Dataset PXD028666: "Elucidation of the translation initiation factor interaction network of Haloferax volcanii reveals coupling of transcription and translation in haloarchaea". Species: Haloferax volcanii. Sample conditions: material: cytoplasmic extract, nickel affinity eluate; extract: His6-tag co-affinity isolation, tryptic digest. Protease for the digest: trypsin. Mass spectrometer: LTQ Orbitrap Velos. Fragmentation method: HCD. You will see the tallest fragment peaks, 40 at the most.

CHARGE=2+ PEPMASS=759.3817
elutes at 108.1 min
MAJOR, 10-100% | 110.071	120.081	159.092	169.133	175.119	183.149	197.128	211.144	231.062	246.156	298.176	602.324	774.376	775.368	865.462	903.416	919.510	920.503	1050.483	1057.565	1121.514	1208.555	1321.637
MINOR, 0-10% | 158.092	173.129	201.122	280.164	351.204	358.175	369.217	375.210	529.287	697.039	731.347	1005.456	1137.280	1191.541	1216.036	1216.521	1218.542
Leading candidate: VPISAFEGDNIAER - 99%
Modifications: none; Formula: C66H104N18O23; Calculated monoisotopic mass: 1516.7522 Da; Mass error: -2.2 ppm; Intensity explained: 70%; Bonds covered: 8 of 13; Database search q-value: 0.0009
Fragment matches:
175.119 → y1
602.324 → y5
774.376 → y7
903.416 → y8
1050.483 → y9
1121.514 → y10
1208.555 → y11
1321.637 → y12
197.128 → b2
158.092 → y1-NH3
358.175 → y3-NH3
169.133 → a2
173.129 → internal-IS-CO
183.149 → internal-PI-CO
201.122 → internal-IS
211.144 → internal-PI
280.164 → internal-PIS-H2O
298.176 → internal-PIS
120.081 → F immonium